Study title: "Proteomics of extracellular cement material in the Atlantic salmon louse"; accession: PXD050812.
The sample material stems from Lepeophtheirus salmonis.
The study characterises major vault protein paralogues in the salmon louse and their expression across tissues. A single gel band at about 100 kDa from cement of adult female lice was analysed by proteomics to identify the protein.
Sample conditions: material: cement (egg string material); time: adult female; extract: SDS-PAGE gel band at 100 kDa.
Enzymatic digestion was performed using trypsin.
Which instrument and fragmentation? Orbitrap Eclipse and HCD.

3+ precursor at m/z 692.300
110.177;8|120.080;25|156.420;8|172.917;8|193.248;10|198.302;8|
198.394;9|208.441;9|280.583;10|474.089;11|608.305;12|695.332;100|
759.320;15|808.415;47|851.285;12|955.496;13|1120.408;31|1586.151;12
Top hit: DKSPSEDMDDFISSWTSK (0.90)
PTMs: none; Chemical formula: C88H131N21O35S; Calculated monoisotopic mass: 2073.8837 Da; Explained intensity: 70%; Observed mass: 2073.878 Da; Residues whose order the peaks leave open: D1-D7, M8-D10, S14-K18
Peak identities: F immonium at 120.080 | y5 at 608.305 | y6 at 695.332 | b7 at 759.320 | y7 at 808.415 | y8 at 955.496 | b10 at 1120.408